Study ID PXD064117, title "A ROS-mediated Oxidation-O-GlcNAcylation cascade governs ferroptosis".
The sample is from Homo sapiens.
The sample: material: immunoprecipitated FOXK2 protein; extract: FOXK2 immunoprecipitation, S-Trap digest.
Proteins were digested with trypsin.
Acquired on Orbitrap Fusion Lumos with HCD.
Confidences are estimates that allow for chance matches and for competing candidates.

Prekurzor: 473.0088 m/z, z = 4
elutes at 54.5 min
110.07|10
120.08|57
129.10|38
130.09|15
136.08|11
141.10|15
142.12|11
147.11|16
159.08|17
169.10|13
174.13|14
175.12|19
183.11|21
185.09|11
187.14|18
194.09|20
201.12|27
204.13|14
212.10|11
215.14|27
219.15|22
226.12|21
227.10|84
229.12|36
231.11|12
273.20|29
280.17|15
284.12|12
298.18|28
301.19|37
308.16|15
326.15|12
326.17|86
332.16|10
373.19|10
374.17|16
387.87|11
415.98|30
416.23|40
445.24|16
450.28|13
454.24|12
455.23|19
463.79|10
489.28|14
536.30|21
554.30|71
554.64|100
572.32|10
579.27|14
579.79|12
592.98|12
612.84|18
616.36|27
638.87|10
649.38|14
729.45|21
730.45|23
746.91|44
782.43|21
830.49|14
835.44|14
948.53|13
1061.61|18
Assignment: IDPASESKLIE[+57.0215]QAFRK
Match confidence: fairly confident, 90%
Modifications: carbamidomethylation on E11
Chemical formula: C83H137N23O27
Calculated mass: 1888.0054 Da
Backbone bonds with an ion: 10 of 15
Organism: Homo sapiens
Peak assignments:
120.08 → imm F
129.10 → y1-H2O
130.09 → y1-NH3
147.11 → y1
201.12 → a2
229.12 → b2
284.12 → internal DPA
298.18 → a3
308.16 → b3-H2O
326.17 → b3
415.98 → y14 4+
416.23 → y14 4+ isotope
450.28 → y3
554.30 → y14 3+
554.64 → y14 3+ isotope
638.87 → y10 2+
649.38 → y5
746.91 → y12 2+
782.43 → y13 2+
835.44 → y6
948.53 → y7
1061.61 → y8